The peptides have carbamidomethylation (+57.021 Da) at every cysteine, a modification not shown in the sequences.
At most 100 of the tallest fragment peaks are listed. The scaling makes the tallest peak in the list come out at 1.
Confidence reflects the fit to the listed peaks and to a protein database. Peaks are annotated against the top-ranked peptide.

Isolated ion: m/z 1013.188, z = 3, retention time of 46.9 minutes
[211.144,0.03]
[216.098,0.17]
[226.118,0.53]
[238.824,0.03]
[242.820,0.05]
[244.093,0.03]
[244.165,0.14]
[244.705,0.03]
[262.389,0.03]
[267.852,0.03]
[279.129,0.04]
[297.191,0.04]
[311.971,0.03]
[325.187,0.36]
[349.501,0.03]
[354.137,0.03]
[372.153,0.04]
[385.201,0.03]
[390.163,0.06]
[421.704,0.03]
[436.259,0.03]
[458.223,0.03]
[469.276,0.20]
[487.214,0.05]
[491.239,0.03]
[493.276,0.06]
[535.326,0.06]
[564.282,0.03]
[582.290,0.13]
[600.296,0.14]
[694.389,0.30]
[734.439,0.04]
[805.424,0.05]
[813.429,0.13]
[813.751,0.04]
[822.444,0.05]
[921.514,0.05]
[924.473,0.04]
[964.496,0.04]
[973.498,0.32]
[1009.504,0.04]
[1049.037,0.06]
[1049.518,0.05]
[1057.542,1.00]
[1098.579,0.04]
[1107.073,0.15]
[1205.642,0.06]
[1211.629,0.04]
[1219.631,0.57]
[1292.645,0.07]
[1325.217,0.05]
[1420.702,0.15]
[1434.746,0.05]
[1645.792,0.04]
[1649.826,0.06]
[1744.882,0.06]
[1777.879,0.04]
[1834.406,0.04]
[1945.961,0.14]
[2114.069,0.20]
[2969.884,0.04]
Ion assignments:
y2 +PK: 244.165
y4 +PQ: 469.276
y6 +PQ: 694.389
y7 +Q: 822.444
y8 +V: 921.514
y10 +FH: 1205.642
y12 +TQ: 1434.746
y14 +SQ: 1649.826
y15 +Q: 1777.879
y17 +PA: 1945.961
y17 2+: 973.498
y19 +PA: 2114.069
y19 2+: 1057.542
y20 2+ +V: 1107.073
y22 2+ +PQ: 1219.631
b4: 390.163
b5 +P: 487.214
b6 +L: 600.296
b9 +PQV: 924.473
y7-NH3: 805.424
y17-H2O 2+: 964.496
y19-NH3 2+: 1049.037
b3-H2O: 244.093
b4-H2O: 372.153
b6-H2O: 582.290
internal PL: 211.144
internal SQ: 216.098
internal QP: 226.118
internal PQV: 325.187
internal PQVPA: 493.276
internal PLPQV: 535.326
Possible identities:
1) SSSQPLPQVPAPAQSQTQFHVQPQPQPK, confident
PTMs: none
Elemental formula: C134H209N39O42
Monoisotopic mass: 3036.5417 Da
Share of listed intensity explained: 80%
Species: Homo sapiens
Observed mass: 3036.542 Da
Stretches of unproven order: S1-Q4, P7-Q8, P10-A11, P12-A13, S15-Q16, T17-Q18, F19-H20, P23-Q24, P25-Q26, P27-K28

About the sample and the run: The sample originates from Homo sapiens. Recorded for this sample: run type: fraction series; material: primary fibroblasts, quiescent; genotype: mixed 1:1: Atg5 knockout and wild type with vector; method: SILAC 13C6 Arg/Lys heavy (wild type) vs light (Atg5-/-), high-pH fractionation, Q Exactive; silac mix: heavy wild type plus vector, light Atg5-/-; fraction: fraction 6. Tandem mass spectra were obtained by HCD.